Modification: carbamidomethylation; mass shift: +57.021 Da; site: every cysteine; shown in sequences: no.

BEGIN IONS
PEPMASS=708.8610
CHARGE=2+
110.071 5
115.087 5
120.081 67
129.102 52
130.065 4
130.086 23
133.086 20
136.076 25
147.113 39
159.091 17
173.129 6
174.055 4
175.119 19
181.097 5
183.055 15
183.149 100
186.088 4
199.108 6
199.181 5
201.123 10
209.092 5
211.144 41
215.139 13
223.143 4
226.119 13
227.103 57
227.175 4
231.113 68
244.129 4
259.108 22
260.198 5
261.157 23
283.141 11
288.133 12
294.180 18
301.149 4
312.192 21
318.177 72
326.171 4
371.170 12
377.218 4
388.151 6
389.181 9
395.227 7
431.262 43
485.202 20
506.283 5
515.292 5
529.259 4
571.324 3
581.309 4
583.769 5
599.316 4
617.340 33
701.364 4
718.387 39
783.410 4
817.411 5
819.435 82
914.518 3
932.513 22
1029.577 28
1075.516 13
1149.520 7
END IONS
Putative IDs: {"(pyro)-QFEPLTTWLGNK": 0.99}
Calculated mass: 1415.7085 Da | Error: -0.8 ppm | Backbone bonds with an ion: 10 of 11 | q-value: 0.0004 | Precursor neutral mass: 1415.707 Da | Order not shown by the fragments: Q1-F2
Fragment ions:
- PL-28 internal, 183.149
- y7, 819.435
- y3, 318.177
- a2, 231.113
- imm F, 120.081
- EP internal, 227.103
- y1-18, 129.102
- y4, 431.262
- PL internal, 211.144
- y6, 718.387
- y1, 147.113
- y5, 617.340
- y9, 1029.577
- y2, 261.157
- y1-17, 130.086
- b2, 259.108
- y8, 932.513
- PLT internal, 312.192
- b4, 485.202
- PLT-18 internal, 294.180
- imm W, 159.091
- LT internal, 215.139
- TW internal, 288.133
- TTW-18 internal, 371.170
- TTW internal, 389.181
- b3, 388.151
- EP-28 internal, 199.108
- y9^2, 515.292
- y9-18^2, 506.283
- EP-18 internal, 209.092
- PLTTW internal, 599.316
- y3-17, 301.149
- y2-17, 244.129
- y6-17, 701.364
- y8-18, 914.518

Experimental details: Organisms in this study: Spodoptera frugiperda and Trichoplusia ni. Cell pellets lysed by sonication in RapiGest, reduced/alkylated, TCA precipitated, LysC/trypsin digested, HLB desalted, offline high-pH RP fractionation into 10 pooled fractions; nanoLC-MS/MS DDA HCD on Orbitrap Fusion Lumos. Protein digestion was performed with trypsin. Note that fragments of known charge are reported as if singly charged.